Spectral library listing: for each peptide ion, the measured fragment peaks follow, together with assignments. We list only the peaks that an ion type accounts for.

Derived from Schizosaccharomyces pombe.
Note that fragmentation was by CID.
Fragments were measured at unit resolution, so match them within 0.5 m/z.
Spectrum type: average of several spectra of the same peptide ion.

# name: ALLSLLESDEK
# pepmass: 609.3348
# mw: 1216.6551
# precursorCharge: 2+
{276.30, 13} <y2>
{367.20, 20} <b4-H2O>
{385.10, 9} <b4>
{391.20, 23} <y3>
{478.10, 48} <y4>
{480.30, 35} <b5-H2O>
{498.40, 26} <b5>
{517.30, 26} <y9++>
{573.90, 32} <y10++>
{600.40, 100} <prec-H2O++>
{720.40, 97} <y6>
{722.40, 16} <b7-H2O>
{740.40, 27} <b7>
{809.50, 10} <b8-H2O>
{827.40, 25} <b8>
{833.40, 22} <y7>
{920.40, 69} <y8>
{1033.50, 48} <y9>
{1071.50, 14} <b10>
How sure: 0.99